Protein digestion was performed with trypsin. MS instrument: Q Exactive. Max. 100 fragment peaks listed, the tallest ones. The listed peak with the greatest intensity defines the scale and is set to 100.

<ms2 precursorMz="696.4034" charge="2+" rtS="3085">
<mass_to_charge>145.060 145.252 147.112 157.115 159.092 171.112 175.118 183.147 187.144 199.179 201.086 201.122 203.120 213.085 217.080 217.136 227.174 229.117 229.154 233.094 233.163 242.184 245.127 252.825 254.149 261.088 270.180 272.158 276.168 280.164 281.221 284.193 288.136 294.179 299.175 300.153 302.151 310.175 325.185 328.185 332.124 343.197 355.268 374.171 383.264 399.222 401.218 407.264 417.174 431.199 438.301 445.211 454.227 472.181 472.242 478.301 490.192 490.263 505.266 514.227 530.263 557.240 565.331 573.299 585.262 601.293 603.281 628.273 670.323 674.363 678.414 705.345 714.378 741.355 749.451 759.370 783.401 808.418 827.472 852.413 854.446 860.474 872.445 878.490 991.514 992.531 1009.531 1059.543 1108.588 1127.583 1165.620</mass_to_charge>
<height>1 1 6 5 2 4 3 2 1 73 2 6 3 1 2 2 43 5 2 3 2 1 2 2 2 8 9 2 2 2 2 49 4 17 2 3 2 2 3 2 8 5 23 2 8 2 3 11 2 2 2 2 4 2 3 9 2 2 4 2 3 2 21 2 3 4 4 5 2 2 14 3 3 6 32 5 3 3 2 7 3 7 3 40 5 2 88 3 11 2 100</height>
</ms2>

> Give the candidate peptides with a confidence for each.
* LLGVMEALSAIFK | 99%

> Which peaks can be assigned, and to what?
[(147.112, "y1"), (171.112, "int. LG"), (199.179, "a2"), (201.086, "int. EA"), (201.122, "int. LS"), (227.174, "b2"), (233.094, "int. ME-CO"), (254.149, "int. ALS-H2O"), (261.088, "int. ME"), (270.180, "int. LGV"), (272.158, "int. ALS"), (276.168, "y2-H2O"), (284.193, "b3"), (288.136, "int. GVM"), (294.179, "y2"), (332.124, "int. MEA"), (343.197, "int. ALSA"), (355.268, "a4"), (383.264, "b4"), (401.218, "int. LGVM"), (407.264, "y3"), (445.211, "int. MEAL"), (478.301, "y4"), (505.266, "y9 2+"), (565.331, "y5"), (678.414, "y6"), (714.378, "b7"), (749.451, "y7"), (827.472, "b8"), (860.474, "y8-H2O"), (878.490, "y8"), (991.514, "y9-H2O"), (1009.531, "y9"), (1108.588, "y10"), (1165.620, "y11")]

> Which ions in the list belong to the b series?
b2, b3, b4, b7 and b8.

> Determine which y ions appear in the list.
y1, y2, y3, y4, y5, y6, y7, y8, y9, y10 and y11.